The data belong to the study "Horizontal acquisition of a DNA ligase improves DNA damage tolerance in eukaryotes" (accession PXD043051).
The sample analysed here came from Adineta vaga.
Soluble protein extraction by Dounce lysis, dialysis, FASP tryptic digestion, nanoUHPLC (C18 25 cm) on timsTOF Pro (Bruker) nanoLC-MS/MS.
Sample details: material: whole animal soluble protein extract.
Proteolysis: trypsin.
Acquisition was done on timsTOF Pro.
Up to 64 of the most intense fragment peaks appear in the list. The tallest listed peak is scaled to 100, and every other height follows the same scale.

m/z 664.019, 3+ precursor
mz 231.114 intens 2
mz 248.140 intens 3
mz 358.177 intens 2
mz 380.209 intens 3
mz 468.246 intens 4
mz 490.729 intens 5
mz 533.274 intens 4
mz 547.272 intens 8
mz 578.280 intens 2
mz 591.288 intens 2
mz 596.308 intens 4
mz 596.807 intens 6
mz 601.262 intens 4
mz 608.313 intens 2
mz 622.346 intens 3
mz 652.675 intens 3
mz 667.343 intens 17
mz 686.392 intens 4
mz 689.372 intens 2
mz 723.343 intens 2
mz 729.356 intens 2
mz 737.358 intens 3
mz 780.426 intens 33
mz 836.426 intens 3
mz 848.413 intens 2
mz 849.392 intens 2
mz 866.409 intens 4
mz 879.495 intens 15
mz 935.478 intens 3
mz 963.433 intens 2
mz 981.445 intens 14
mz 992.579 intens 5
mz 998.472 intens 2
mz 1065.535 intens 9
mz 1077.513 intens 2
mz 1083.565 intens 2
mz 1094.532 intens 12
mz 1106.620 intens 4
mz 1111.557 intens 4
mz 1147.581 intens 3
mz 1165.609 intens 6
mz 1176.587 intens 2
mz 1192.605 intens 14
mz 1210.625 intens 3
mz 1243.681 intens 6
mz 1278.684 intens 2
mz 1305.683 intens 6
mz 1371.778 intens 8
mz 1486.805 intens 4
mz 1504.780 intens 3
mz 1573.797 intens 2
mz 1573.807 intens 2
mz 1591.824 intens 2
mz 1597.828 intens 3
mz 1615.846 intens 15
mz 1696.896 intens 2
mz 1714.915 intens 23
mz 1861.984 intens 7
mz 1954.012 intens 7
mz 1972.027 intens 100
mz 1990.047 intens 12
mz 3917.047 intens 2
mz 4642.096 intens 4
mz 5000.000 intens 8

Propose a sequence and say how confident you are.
{"QFVEDKHNLVLAQSYAK": "firm"}

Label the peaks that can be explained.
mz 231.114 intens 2 none
mz 248.140 intens 3 a2
mz 358.177 intens 2 b3-NH3
mz 380.209 intens 3 none
mz 468.246 intens 4 y4
mz 490.729 intens 5 b8-H2O(2+)
mz 533.274 intens 4 none
mz 547.272 intens 8 b9-H2O(2+)
mz 578.280 intens 2 none
mz 591.288 intens 2 none
mz 596.308 intens 4 y5
mz 596.807 intens 6 b10-H2O(2+)
mz 601.262 intens 4 b5-H2O
mz 608.313 intens 2 none
mz 622.346 intens 3 y11(2+)
mz 652.675 intens 3 none
mz 667.343 intens 17 y6
mz 686.392 intens 4 y12(2+)
mz 689.372 intens 2 none
mz 723.343 intens 2 none
mz 729.356 intens 2 b6-H2O
mz 737.358 intens 3 none
mz 780.426 intens 33 y7
mz 836.426 intens 3 none
mz 848.413 intens 2 none
mz 849.392 intens 2 none
mz 866.409 intens 4 none
mz 879.495 intens 15 y8
mz 935.478 intens 3 none
mz 963.433 intens 2 none
mz 981.445 intens 14 b8-NH3
mz 992.579 intens 5 y9
mz 998.472 intens 2 b8
mz 1065.535 intens 9 none
mz 1077.513 intens 2 none
mz 1083.565 intens 2 a9
mz 1094.532 intens 12 b9-NH3
mz 1106.620 intens 4 y10
mz 1111.557 intens 4 b9
mz 1147.581 intens 3 none
mz 1165.609 intens 6 none
mz 1176.587 intens 2 none
mz 1192.605 intens 14 b10-H2O
mz 1210.625 intens 3 b10
mz 1243.681 intens 6 y11
mz 1278.684 intens 2 none
mz 1305.683 intens 6 none
mz 1371.778 intens 8 y12
mz 1486.805 intens 4 y13
mz 1504.780 intens 3 none
mz 1573.797 intens 2 none
mz 1573.807 intens 2 none
mz 1591.824 intens 2 b14-H2O
mz 1597.828 intens 3 y14-H2O
mz 1615.846 intens 15 y14
mz 1696.896 intens 2 y15-H2O
mz 1714.915 intens 23 y15
mz 1861.984 intens 7 y16
mz 1954.012 intens 7 none
mz 1972.027 intens 100 none
mz 1990.047 intens 12 precursor
mz 3917.047 intens 2 none
mz 4642.096 intens 4 none
mz 5000.000 intens 8 none